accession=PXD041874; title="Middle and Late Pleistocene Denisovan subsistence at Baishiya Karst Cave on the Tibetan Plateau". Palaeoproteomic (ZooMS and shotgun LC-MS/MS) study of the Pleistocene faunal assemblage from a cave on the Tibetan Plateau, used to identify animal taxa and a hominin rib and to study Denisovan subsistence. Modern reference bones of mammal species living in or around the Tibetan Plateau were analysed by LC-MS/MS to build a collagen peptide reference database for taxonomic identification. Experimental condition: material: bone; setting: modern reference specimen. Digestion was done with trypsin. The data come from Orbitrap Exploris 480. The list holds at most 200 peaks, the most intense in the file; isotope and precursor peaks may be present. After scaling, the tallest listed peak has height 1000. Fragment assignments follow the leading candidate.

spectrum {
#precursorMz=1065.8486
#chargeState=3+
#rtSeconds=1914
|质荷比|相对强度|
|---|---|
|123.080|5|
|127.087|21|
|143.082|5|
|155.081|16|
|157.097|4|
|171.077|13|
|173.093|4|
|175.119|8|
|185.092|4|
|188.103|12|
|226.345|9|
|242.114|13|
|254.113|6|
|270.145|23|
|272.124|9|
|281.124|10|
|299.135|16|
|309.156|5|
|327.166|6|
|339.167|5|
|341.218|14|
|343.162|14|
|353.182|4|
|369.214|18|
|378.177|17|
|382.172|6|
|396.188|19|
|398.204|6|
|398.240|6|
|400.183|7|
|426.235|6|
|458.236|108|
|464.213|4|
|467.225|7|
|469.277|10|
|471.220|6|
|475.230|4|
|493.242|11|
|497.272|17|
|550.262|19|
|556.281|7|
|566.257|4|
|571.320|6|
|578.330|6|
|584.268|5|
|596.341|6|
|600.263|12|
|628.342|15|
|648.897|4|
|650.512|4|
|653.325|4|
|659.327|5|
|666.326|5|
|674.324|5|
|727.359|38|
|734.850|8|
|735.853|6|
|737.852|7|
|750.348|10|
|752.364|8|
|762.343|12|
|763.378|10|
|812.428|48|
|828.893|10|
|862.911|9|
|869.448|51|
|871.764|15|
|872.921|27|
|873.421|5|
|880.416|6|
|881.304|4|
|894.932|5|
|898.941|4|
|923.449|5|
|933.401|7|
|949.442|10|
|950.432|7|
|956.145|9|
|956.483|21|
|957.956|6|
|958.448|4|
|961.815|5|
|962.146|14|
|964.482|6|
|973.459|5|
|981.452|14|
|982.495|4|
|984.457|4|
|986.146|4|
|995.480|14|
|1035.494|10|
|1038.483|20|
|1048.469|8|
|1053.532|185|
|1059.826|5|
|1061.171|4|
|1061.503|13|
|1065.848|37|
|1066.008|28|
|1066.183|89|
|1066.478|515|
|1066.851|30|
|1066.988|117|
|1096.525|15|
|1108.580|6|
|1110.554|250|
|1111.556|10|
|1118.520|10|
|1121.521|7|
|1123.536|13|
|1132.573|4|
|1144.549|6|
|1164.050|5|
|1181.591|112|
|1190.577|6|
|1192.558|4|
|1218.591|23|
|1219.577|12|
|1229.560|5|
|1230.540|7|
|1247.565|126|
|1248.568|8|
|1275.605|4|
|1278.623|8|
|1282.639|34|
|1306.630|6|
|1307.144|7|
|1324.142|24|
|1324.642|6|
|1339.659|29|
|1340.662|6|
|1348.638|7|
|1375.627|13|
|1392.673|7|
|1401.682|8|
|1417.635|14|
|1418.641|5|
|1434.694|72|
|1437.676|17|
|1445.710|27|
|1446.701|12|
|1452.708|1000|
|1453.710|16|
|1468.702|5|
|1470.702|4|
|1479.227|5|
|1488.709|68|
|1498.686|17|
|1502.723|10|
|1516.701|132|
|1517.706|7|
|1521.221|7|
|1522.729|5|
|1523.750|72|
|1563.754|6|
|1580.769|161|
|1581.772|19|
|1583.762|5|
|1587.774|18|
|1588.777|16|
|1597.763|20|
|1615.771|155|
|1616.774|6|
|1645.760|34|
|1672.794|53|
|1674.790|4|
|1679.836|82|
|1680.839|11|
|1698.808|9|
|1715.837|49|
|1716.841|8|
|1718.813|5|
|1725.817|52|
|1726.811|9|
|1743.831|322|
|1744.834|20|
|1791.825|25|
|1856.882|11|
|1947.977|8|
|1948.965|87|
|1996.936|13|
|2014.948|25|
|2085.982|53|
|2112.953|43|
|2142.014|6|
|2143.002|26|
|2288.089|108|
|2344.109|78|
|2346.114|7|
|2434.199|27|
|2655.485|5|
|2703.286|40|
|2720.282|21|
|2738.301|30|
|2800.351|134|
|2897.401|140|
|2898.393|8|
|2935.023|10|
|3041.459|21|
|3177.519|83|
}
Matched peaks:
  175.119 y1+ +R
  458.236 y4+ +PGE
  571.320 y5+ +L
  628.342 y6+ +G
  812.428 y8+ +PS
  869.448 y9+ +G
  956.483 y10+ +S
  1053.532 y11+ +P
  1110.554 y12+ +G
  1181.591 y13+ +A
  1282.639 y14+ +T
  1339.659 y15+ +G
  1452.708 y16+ +P(ox)
  1523.750 y17+ +A
  1580.769 y18+ +G
  1679.836 y19+ +V
  1948.965 y22+ +P(ox)GV
  2434.199 y27+
  2703.286 y30+ +GPD
  2800.351 y31+ +P
  2897.401 y32+ +P
  3041.459 y34+ +SG
  1521.221 y34++
  155.081 b2+ +GP
  242.114 b3+ +S
  299.135 b4+ +G
  396.188 b5+ +P
  493.242 b6+ +P
  550.262 b7+ +G
  762.343 b9+ +PD
  933.401 b11+ +GN
  1061.503 b12+ +K
  1118.520 b13+ +G
  1247.565 b14+ +E
  1417.635 b16+ +P(ox)G
  1516.701 b17+ +V
  1615.771 b18+ +V
  1672.794 b19+ +G
  1743.831 b20+ +A
  1856.882 b21+ +P(ox)
  2014.948 b23+ +GT
  2085.982 b24+ +A
  2143.002 b25+ +G
  1164.050 b27++ +PS
  1192.558 b28++ +G
  2738.301 b32+
  398.204 y8-NH3++
  1434.694 y16-H2O+
  1563.754 y18-NH3+
  1468.702 y33-H2O++
  281.124 b4-H2O+
  378.177 b5-H2O+
  475.230 b6-H2O+
  1229.560 b14-H2O+
  1230.540 b14-NH3+
  1498.686 b17-H2O+
  750.348 b17-NH3++
  1597.763 b18-H2O+
  1725.817 b20-H2O+
  1996.936 b23-H2O+
  1275.605 b30-H2O++
  2720.282 b32-H2O+
  1437.676 b34-H2O++
  127.087 a2+
  1219.577 a14+
  1488.709 a17+
  1587.774 a18+
  1715.837 a20+
  1065.848 prec+++
  143.082 internal P(ox)G-CO
  157.097 internal GV
  171.077 internal P(ox)G
  173.093 internal TA
  185.092 internal PS
  254.113 internal P(ox)GT-H2O
  270.145 internal P(ox)GV
  272.124 internal P(ox)GT
  309.156 internal GPPG
  327.166 internal TAGP
  339.167 internal PSGP
  343.162 internal AP(ox)GT
  369.214 internal P(ox)GVV
  400.183 internal P(ox)GTAG
  426.235 internal P(ox)GVVG
  464.213 internal PPGPD
  497.272 internal P(ox)GVVGA
  1066.183 prec+++ isotope
  1111.556 y12+ isotope
  1248.568 b14+ isotope
  1340.662 y15+ isotope
  1418.641 b16+ isotope
  1453.710 y16+ isotope
  1517.706 b17+ isotope
  1581.772 y18+ isotope
  1588.777 a18+ isotope
  1616.774 b18+ isotope
  1680.839 y19+ isotope
  1716.841 a20+ isotope
  1726.811 b20-H2O+ isotope
  1744.834 b20+ isotope
  2898.393 y32+ isotope
First choice: GPSGPPGPDGNKGEP(ox)GVVGAP(ox)GTAGPSGPSGLPGER
Est. probability: 75%
Alternatives: none close